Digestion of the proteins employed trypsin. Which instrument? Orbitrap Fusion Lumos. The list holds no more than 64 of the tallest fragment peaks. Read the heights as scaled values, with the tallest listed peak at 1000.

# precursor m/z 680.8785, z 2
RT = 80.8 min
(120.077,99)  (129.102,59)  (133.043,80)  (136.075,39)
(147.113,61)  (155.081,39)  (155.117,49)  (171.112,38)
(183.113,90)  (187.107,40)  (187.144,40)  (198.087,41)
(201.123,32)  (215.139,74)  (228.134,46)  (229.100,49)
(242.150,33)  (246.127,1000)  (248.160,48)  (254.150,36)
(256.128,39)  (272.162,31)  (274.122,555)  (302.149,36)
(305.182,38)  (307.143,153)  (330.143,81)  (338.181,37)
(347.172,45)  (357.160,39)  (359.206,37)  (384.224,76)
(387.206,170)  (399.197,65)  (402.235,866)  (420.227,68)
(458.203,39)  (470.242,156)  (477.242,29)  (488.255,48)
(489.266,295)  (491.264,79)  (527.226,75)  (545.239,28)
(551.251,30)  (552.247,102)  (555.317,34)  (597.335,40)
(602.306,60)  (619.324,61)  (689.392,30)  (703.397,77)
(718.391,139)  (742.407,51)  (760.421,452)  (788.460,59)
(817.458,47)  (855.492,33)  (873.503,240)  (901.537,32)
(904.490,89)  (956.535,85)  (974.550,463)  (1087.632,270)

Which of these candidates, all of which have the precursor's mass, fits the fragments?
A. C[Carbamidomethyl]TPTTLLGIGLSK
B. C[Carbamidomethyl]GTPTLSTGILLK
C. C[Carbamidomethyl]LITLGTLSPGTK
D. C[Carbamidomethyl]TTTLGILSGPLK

C[Carbamidomethyl]LITLGTLSPGTK (C).

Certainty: confident, 99%
Peak labels: [(129.10, "y1-18"), (133.04, "a1"), (147.11, "y1"), (155.08, "int(PG)"), (171.11, "int(LG)"), (183.11, "int(LS-18)"), (187.14, "int(IT-28)"), (201.12, "int(LS)"), (215.14, "int(IT)"), (246.13, "a2"), (248.16, "y2"), (254.15, "int(TLG-18)"), (256.13, "int(PGT)"), (272.16, "int(TLG)"), (274.12, "b2"), (305.18, "y3"), (384.22, "y4-18"), (387.21, "b3"), (402.24, "y4"), (470.24, "b4-18"), (488.26, "b4"), (489.27, "y5"), (703.40, "y7"), (742.41, "y8-18"), (760.42, "y8"), (855.49, "y9-18"), (873.50, "y9"), (956.54, "y10-18"), (974.55, "y10"), (1087.63, "y11")]